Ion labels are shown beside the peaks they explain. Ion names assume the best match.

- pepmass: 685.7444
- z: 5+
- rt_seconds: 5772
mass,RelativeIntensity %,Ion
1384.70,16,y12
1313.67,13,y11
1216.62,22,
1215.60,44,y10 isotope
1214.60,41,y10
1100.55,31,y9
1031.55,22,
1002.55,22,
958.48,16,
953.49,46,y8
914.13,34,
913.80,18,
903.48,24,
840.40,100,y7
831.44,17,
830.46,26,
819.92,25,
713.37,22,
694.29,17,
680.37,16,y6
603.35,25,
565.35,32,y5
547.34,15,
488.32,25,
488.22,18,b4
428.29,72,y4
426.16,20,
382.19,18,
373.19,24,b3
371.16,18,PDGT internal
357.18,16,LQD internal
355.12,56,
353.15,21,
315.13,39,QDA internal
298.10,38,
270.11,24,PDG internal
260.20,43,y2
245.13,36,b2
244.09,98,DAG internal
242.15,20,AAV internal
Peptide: MLQDAGAPDGTLNIIHGQHAAVNFIC(cam)DHPAIK
P(correct): 90%
Modifications: carbamidomethylation on C26
Formula: C149H234N44O45S2
Precursor mass error: +1.2 ppm
Share of listed intensity explained: 61%
Bonds covered: 13 of 31
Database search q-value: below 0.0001
Protein: Methylmalonate-semialdehyde/malonate-semialdehyde dehydrogenase [acylating], mitochondrial (LOC127367833, A0A8C4D911)
Protein positions: 223-254
Protein's organism: Dicentrarchus labrax

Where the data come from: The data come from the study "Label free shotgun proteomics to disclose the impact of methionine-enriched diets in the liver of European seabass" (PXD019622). Origin (species): Dicentrarchus labrax. Experimental condition: material: liver; time: 85 days of feeding. Enzyme: trypsin. Mass spectrometer used: Q Exactive.